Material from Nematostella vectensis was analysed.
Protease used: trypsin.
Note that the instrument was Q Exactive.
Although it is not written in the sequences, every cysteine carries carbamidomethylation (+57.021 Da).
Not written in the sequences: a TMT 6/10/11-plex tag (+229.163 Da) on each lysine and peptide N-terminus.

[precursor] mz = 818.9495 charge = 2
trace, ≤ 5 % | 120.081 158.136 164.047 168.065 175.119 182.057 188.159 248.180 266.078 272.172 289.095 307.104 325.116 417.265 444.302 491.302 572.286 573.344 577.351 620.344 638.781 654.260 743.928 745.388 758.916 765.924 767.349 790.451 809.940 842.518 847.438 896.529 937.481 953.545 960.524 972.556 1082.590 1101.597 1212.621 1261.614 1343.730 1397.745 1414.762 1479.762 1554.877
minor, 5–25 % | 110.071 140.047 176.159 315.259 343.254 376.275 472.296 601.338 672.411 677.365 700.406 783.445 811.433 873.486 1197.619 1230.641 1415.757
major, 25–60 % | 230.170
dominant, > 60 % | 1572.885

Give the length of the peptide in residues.
10 amino acid residues.

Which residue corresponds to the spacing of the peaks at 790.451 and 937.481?
The separation is 147.030, consistent with methionine (M) with oxidation at residue mass 147.035.

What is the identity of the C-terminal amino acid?
Residue: lysine (K).

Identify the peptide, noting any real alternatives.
{"IEEVM(ox)IGEDK": "99%"}

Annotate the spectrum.
whole tag at 230.170; a1 at 315.259; b1 at 343.254; y1 at 376.275; a2 at 444.302; b2 at 472.296; y2 at 491.302; a3 at 573.344; b3 at 601.338; y3 at 620.344; a4 at 672.411; y4 at 677.365; b4 at 700.406; b5-CH4SO at 783.445; y5 at 790.451; precursor-H2O++ at 809.940; b5 at 847.438; y6-CH4SO at 873.486; b6-CH4SO at 896.529; y6 at 937.481; b7-CH4SO at 953.545; b6 at 960.524; y7-CH4SO at 972.556; b8-CH4SO at 1082.590; y8-CH4SO at 1101.597; b9-CH4SO at 1197.619; y9-CH4SO at 1230.641; b9 at 1261.614